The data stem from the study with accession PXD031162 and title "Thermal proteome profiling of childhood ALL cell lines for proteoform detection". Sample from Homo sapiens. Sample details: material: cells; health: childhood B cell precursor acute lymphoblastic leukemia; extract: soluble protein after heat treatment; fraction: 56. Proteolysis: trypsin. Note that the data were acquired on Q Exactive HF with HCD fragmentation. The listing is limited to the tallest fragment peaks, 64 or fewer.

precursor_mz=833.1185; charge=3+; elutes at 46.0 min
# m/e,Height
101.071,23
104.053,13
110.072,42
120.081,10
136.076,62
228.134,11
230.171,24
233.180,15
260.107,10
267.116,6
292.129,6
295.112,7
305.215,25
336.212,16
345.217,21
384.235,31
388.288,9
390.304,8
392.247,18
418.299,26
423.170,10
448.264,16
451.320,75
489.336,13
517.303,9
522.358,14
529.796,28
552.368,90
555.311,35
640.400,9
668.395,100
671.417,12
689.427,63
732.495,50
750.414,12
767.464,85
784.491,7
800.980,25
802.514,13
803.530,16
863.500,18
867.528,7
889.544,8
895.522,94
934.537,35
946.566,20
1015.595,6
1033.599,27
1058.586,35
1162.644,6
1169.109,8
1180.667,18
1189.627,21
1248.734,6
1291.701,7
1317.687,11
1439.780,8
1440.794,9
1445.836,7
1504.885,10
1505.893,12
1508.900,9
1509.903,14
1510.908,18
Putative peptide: [+304.2071]-SYLVQYMQFSGSLHTK[+304.2071]
Confidence in the match: 99%
Mods: a TMTpro tag on the N-terminus and a TMTpro tag on K16 | Mass error: +0.2 ppm | Share of listed intensity explained: 69% | Bonds covered: 15 of 15 | Source protein: Regulator of nonsense transcripts 1 (UPF1, Q92900) | Protein positions: 812-827 | Species: Homo sapiens | Measured neutral mass: 2496.334 Da
Marked peaks:
101.071	immonium Q
104.053	immonium M
110.072	immonium H
120.081	immonium F
136.076	immonium Y
228.134	internal VQ
260.107	internal MQ
267.116	internal YM-CO
292.129	internal QY
295.112	internal YM
305.215	cleaved tag
336.212	y3-H2O++
345.217	y3++
392.247	b1
423.170	internal QYM
451.320	y1
517.303	y7++
552.368	y2
555.311	b2
640.400	a3
668.395	b3
671.417	y3-H2O
689.427	y3
767.464	b4
802.514	y4
867.528	a5
889.544	y5
895.522	b5
946.566	y6
1015.595	y7-H2O
1033.599	y7
1058.586	b6
1180.667	y8
1189.627	b7
1291.701	y9-NH3
1317.687	b8